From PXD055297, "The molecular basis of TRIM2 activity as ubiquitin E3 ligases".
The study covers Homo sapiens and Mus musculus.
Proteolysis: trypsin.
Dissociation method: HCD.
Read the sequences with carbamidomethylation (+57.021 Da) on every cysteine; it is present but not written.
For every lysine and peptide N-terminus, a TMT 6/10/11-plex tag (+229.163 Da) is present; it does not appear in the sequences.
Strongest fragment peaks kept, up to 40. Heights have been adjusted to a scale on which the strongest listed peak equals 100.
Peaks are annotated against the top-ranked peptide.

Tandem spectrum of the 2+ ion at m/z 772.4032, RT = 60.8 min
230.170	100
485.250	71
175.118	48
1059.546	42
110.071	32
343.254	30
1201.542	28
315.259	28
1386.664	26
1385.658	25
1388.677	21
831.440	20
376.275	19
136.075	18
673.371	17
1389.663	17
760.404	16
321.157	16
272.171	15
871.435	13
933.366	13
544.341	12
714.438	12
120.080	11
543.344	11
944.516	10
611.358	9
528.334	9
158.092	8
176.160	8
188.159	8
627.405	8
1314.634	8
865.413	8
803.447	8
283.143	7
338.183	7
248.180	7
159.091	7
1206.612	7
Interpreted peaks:
120.08	immonium F
136.08	immonium Y
158.09	y1-NH3
175.12	y1
230.17	tag ion
315.26	a1
321.16	y2-NH3
338.18	y2
343.25	b1
485.25	y3
673.37	b4
760.40	b5
803.45	a6
831.44	b6
871.44	y7
944.52	b7
1059.55	b8
1201.54	y10
1206.61	b9
Proposed peptide: ISNESAIDFYR (confidence 0.99)
Calculated monoisotopic mass: 1542.7881 Da
Precursor error: +2.4 ppm
Intensity explained: 64%
Cleavages seen: 8 of 10
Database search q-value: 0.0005
Measured neutral mass: 1542.792 Da
Termini: one end was not made by the enzyme
Residues the ladder does not order: S2-E4